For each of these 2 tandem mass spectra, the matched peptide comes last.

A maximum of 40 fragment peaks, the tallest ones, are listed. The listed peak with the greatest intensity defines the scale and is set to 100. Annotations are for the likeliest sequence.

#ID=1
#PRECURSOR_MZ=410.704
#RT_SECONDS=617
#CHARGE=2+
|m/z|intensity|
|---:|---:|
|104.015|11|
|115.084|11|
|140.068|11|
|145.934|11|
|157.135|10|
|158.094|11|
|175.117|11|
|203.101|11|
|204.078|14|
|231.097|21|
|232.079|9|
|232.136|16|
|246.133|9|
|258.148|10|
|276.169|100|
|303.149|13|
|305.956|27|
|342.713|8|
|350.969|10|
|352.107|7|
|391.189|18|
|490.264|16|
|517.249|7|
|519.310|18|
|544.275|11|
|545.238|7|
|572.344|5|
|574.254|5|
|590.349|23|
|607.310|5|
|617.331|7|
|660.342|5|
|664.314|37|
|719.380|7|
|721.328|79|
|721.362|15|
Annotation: 175.12 y1+ +R; 276.17 y2+ +T; 391.19 y3+ +D; 490.26 y4+ +V; 664.31 y5+ +C[+71.0371]; 721.33 y6+ +G; 545.24 b5+; 158.09 y1-NH3+; 303.15 a3+
Likeliest peptide: VGC[+71.0371]VDTR [probable, 90%]

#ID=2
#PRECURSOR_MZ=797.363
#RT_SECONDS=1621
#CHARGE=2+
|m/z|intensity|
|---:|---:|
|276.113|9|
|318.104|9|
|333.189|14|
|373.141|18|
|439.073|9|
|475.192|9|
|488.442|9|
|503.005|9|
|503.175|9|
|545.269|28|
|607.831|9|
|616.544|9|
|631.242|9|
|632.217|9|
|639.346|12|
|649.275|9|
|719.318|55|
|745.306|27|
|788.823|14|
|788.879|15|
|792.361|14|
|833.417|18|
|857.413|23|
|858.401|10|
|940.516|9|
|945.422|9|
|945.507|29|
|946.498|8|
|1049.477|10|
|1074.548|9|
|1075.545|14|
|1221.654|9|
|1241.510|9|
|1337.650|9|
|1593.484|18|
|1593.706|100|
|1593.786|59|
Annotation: 333.19 y3+ +GTR; 545.27 y5+ +PD; 719.32 y6+ +C[+71.0371]; 1074.55 y9+ +ELL; 373.14 b3+ +QED; 1049.48 b8+; 503.18 b4-NH3+; 631.24 b5-H2O+; 632.22 b5-NH3+; 745.31 b6-NH3+; 857.41 b7-H2O+; 858.40 b7-NH3+
Likeliest peptide: QEDFELLC[+71.0371]PDGTR [probable, 90%]

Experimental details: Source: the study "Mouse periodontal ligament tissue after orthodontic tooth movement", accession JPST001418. The specimen is from Mus musculus. PFA-fixed, EDTA-decalcified cryosections, laser microdissection; SDS extraction, in-gel trypsin digestion; nanoLC C18 40-min gradient on TripleTOF 5600+, data-dependent acquisition, triplicate injections; Mascot search, spectral counting. Conditions of this sample: strain: C57BL/6J; material: periodontal ligament, mesial side (compression); treatment: none (contralateral control molar); time: 14 days. Protease for the digest: trypsin. Note that the instrument was TripleTOF 5600.